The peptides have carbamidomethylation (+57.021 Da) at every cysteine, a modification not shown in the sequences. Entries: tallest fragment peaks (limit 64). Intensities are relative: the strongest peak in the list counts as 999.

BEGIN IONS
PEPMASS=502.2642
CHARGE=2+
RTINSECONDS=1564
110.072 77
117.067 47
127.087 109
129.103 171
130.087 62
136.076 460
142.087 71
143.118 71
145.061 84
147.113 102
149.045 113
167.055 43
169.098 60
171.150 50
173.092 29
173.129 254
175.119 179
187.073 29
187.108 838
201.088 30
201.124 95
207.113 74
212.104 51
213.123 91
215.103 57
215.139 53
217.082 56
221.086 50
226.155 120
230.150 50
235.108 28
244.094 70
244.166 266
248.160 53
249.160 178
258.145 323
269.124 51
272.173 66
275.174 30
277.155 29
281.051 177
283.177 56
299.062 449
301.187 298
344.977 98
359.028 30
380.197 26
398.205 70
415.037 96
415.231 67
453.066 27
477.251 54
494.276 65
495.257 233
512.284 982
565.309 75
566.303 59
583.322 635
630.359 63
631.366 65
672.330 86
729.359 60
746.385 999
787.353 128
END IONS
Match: SGIYAPNGPK
ID confidence: confident
Mods: none
Calculated mass: 1002.5134 Da
Cleavages seen: 8 of 9
Protein: Pantetheine hydrolase VNN2 (VNN2, O95498)
Protein positions: 277-286
Observed mass: 1002.514 Da
Peak labels: 117.067 is a2, 129.103 is y1-H2O, 130.087 is y1-NH3, 136.076 is immonium Y, 145.061 is b2, 147.113 is y1, 169.098 is int(AP), 207.113 is int(YA-CO), 212.104 is int(PN), 226.155 is y2-H2O, 230.150 is a3, 235.108 is int(YA), 244.166 is y2, 249.160 is int(IY-CO), 258.145 is b3, 269.124 is int(PNG), 277.155 is int(IY), 283.177 is y3-H2O, 301.187 is y3, 398.205 is y4-NH3, 415.231 is y4, 495.257 is y5-NH3, 512.284 is y5, 583.322 is y6, 729.359 is y7-NH3, 746.385 is y7

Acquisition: This one is from Homo sapiens. The method of fragmentation was HCD.